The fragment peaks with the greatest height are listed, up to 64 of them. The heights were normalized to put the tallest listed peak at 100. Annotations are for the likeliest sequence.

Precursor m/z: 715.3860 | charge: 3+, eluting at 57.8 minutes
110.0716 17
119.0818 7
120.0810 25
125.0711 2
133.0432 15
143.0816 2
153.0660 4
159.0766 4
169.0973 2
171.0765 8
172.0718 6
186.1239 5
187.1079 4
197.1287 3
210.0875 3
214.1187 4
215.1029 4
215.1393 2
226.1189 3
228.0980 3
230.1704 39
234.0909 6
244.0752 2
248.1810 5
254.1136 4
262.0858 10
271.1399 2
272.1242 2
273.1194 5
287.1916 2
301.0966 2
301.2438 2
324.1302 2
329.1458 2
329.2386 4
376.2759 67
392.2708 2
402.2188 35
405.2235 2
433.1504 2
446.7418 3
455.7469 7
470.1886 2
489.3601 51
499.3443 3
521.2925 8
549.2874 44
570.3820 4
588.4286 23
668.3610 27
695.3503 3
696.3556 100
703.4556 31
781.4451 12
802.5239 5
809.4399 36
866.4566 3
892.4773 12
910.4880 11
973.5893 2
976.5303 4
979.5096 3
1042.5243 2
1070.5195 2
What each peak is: 376.28 (y1+ +K[TMT6plex]); 489.36 (y2+ +I); 588.43 (y3+ +V); 703.46 (y4+ +D); 802.52 (y5+ +V); 973.59 (y7+ +GN); 668.36 (y10++ +TC[Carbamidomethyl]T); 287.19 (b1+ +[TMT6plex]-G); 402.22 (b2+ +D); 549.29 (b3+ +F); 696.36 (b4+ +F); 809.44 (b5+ +I); 910.49 (b6+ +T); 1070.52 (b7+ +C[Carbamidomethyl]); 892.48 (b6-H2O+); 521.29 (a3+); 781.45 (a5+); 1042.52 (a7+); 159.08 (internal TG); 172.07 (internal GN); 186.12 (internal NV-CO); 187.11 (internal VD-CO); 197.13 (internal IT-H2O); 214.12 (internal NV); 215.10 (internal VD); 215.14 (internal IT); 234.09 (internal TC[Carbamidomethyl]-CO); 244.08 (internal TC[Carbamidomethyl]-H2O); 262.09 (internal TC[Carbamidomethyl]); 271.14 (internal GNV); 273.12 (internal TGN); 329.15 (internal NVD); 433.15 (internal C[Carbamidomethyl]TGN); 120.08 (immonium F); 133.04 (immonium C(cam)); 230.17 (tag ion)
Best candidate: [TMT6plex]-GDFFITC[Carbamidomethyl]TGNVDVIK[TMT6plex], confident, 99%
Formula: C91[13C]8H156N20[15N]2O28S
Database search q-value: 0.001

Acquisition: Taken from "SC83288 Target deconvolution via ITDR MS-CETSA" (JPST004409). The sample was obtained from Plasmodium falciparum. Sample details: run type: fraction series; material: live cells; treatment: SC83288 dose series and vehicle (DMSO); thermal challenge temperature: 37 °C; TMT channels: 10-point SC83288 concentration range and DMSO; fraction: 8. Protease used: trypsin. Fragmentation by HCD; spectra measured on Q Exactive.